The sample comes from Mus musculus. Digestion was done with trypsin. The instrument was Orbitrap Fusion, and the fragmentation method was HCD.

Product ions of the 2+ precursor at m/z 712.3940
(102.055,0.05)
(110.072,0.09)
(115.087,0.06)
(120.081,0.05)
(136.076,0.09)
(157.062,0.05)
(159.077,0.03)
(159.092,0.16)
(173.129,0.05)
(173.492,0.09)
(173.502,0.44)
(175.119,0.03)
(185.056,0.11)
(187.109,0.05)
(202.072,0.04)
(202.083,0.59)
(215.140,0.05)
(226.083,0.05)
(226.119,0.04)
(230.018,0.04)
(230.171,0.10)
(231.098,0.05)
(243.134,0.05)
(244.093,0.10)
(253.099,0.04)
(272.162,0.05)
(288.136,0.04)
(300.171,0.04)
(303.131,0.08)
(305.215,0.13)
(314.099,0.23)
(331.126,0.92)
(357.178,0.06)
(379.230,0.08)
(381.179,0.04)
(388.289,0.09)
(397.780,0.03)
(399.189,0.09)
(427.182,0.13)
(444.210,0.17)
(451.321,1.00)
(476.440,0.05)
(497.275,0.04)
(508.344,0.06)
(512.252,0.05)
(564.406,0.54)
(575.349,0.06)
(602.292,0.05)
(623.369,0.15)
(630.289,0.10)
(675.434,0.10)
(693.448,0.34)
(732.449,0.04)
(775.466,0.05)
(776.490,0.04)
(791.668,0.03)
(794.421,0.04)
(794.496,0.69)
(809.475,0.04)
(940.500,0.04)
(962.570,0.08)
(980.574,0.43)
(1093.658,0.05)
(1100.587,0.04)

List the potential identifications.
SNELWTEIK[TMTpro] (high)

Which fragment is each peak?
E immonium = 102.055, W immonium = 159.092, b2-17 = 185.056, b2 = 202.083, internal EL-28 = 215.140, internal NE-18 = 226.083, internal TE = 231.098, internal EL = 243.134, internal NE = 244.093, internal WT = 288.136, internal LW = 300.171, a3 = 303.131, intact tag = 305.215, b3-17 = 314.099, b3 = 331.126, internal NEL = 357.178, b4-17 = 427.182, b4 = 444.210, y1 = 451.321, y2 = 564.406, a5 = 602.292, b5 = 630.289, y3-18 = 675.434, y3 = 693.448, y4-18 = 776.490, y4 = 794.496, y5-18 = 962.570, y5 = 980.574, y6 = 1093.658

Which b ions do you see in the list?
b2, b3, b4 and b5.

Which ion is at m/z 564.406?
For m/z 564.406, the assignment is y2: the last 2 residues (IK), charge 1+.

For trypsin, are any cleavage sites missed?
None were missed.

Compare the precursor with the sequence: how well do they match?
theoretical_mz=712.3912; error=+3.9 ppm.